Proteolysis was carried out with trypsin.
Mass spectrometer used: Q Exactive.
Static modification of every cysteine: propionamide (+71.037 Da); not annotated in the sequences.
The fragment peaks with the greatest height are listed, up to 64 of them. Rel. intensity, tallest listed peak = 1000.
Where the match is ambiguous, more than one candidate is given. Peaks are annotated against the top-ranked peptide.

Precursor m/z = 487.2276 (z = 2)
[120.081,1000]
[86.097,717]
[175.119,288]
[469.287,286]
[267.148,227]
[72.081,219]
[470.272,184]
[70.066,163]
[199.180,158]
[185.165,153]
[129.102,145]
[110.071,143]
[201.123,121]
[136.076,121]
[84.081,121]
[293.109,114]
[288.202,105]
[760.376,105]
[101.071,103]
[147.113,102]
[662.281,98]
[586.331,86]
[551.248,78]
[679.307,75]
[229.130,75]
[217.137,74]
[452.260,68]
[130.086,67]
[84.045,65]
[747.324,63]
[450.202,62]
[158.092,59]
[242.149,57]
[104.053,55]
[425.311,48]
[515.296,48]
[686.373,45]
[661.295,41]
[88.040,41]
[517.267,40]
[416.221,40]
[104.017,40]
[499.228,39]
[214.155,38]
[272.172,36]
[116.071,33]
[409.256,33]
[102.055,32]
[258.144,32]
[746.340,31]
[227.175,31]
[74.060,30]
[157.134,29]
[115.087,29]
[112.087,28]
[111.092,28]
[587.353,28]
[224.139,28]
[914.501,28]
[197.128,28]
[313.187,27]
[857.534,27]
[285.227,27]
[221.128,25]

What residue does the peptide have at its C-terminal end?
Lysine (K).

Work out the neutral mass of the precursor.
Computed: 972.441 Da. Method: (m/z − 1.00728) × 2.

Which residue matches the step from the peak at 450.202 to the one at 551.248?
Taking the difference yields 101.046, in agreement with threonine (T), residue mass 101.048.

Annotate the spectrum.
147.113 [y1], 450.202 [y3], 551.248 [y4], 679.307 [y5], 129.102 [y1-H2O], 130.086 [y1-NH3], 258.144 [y2-H2O], 661.295 [y5-H2O], 662.281 [y5-NH3], 267.148 [a2], 74.060 [imm T], 84.045 [imm E-H2O], 84.081 [imm K-NH3], 101.071 [imm Q], 102.055 [imm E], 120.081 [imm F]

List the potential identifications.
FFQTCEK, 98%

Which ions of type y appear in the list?
y1, y3, y4 and y5.

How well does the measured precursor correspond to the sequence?
We calculate m/z 487.2260, so the error is +3.2 ppm.